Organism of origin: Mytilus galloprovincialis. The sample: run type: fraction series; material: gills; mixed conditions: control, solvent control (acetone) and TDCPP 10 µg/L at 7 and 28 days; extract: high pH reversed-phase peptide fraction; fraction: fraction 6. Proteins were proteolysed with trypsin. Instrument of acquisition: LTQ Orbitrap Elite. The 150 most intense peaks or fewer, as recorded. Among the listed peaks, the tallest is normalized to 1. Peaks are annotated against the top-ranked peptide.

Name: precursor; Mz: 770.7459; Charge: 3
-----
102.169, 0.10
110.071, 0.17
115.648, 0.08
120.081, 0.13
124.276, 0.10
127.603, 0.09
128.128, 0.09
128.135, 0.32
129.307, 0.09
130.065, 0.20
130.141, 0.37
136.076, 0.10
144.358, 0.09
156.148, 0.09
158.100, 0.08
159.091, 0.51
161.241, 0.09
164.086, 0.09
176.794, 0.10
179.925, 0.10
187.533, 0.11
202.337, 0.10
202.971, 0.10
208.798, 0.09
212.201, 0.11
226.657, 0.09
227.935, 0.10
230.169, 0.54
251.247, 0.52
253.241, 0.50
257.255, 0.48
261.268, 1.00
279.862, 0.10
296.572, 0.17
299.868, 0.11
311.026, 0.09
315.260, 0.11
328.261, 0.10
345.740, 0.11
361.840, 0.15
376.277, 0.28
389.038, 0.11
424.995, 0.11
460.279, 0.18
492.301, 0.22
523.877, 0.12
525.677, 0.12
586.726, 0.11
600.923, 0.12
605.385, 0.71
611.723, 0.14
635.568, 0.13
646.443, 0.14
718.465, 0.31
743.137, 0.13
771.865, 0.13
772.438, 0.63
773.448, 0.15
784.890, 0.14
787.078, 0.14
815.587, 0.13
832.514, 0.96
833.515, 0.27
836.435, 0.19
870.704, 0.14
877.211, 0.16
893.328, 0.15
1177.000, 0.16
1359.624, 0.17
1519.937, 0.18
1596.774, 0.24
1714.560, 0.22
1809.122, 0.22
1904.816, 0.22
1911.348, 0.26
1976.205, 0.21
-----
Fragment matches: 376.277 y1 +K[+229.1629], 836.435 y5, 492.301 b2 +[+229.1629]-YV, 605.385 b3 +L, 718.465 b4 +I, 832.514 b5 +N, 772.438 y5-CH4SO, 136.076 imm(Y), 159.091 imm(W), 230.169 whole tag, 128.128 reporter ion, 128.135 reporter ion, 130.141 reporter ion, 773.448 y5-CH4SO 13C, 833.515 b5 13C
Possible peptides:
1. [+229.1629]-YVLINWQGEAAPESM[+15.9949]K[+229.1629] - 90%
Modifications: a TMT 6/10/11-plex tag on the N-terminus, oxidation on M15 and a TMT 6/10/11-plex tag on K16; Calculated mass: 2309.2131 Da; Precursor error: +1.2 ppm; Share of listed intensity explained: 36%; Bond coverage: 6 of 15; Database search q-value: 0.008; Precursor neutral mass: 2309.216 Da; Stretches of unproven order: Y1-V2, W6-A11, P12-M15